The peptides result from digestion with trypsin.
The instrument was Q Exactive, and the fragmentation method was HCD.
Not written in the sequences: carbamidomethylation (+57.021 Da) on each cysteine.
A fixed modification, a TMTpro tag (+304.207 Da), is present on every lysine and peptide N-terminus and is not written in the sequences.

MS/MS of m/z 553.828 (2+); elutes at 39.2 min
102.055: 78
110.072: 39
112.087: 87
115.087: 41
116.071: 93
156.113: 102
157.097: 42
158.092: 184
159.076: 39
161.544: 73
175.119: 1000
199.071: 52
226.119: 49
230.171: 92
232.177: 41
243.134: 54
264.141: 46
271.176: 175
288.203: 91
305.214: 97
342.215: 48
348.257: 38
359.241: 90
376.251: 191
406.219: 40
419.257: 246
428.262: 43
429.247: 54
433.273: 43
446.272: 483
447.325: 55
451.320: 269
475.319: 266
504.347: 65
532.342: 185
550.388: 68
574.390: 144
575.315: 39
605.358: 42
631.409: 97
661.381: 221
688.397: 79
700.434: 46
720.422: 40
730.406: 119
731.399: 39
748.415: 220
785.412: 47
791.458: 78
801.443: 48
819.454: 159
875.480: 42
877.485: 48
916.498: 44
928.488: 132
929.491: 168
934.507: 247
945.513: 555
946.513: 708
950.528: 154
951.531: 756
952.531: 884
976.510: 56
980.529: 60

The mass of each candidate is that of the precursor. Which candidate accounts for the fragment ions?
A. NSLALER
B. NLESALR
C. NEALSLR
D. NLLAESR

Option B, NLESALR. Per candidate, the matched b and y ions number 3 for A, 11 for B, 5 for C and 5 for D.

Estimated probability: 99%
Fragment annotation: y_1 (175.119), y_4 (446.272), b_1 (419.257), b_3 (661.381), b_4 (748.415), b_2 (532.342), y_1-NH3 (158.092), y_2-NH3 (271.176), b_5 (819.454), b_4-H2O (730.406), whole tag (305.214), y_2 (288.203), y_3 (359.241), R-NH3 immonium (112.087), y_6 (688.397), E immonium (102.055), a_5 (791.458), a_2 (504.347), y_4-NH3 (429.247), b_5-H2O (801.443), y_3-NH3 (342.215), y_4-H2O (428.262), a_4 (720.422), y_5 (575.315)